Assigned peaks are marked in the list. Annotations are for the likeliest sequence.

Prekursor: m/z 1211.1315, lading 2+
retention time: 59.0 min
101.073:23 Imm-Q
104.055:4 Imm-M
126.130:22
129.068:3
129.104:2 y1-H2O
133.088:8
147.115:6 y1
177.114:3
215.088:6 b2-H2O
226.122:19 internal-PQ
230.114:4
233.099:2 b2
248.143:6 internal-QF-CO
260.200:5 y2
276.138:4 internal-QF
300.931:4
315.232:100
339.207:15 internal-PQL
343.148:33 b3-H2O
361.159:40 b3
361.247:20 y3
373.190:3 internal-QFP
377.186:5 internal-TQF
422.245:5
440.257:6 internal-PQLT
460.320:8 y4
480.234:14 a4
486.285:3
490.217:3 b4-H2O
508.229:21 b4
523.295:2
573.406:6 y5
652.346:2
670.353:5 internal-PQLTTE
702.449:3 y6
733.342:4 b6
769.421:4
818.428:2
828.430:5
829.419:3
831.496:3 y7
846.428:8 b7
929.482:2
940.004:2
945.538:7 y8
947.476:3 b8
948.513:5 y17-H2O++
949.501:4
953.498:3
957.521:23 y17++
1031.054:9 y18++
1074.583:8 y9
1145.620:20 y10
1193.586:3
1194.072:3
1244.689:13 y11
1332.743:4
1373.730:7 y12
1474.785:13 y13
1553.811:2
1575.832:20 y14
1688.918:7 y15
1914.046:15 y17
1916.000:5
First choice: MTQFPQLTTEVAENEELVTLK - almost certain, 99%
Modifications: none
Chemical formula: C106H173N25O37S
Precursor mass error: +14.0 ppm
Explained intensity: 68%
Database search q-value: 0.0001
Source protein: Peptidyl-prolyl cis-trans isomerase (CKN69_05290, A0A2R8A264)
Species: Carnobacterium divergens
Stretches of unproven order: M1-T2, P5-Q6

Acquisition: Sample details: material: bacterial cells; medium: meat simulation medium; time: exponential growth phase. The protein sample was treated with trypsin for digestion. The spectra come from Q Exactive HF-X, and fragmentation was by HCD.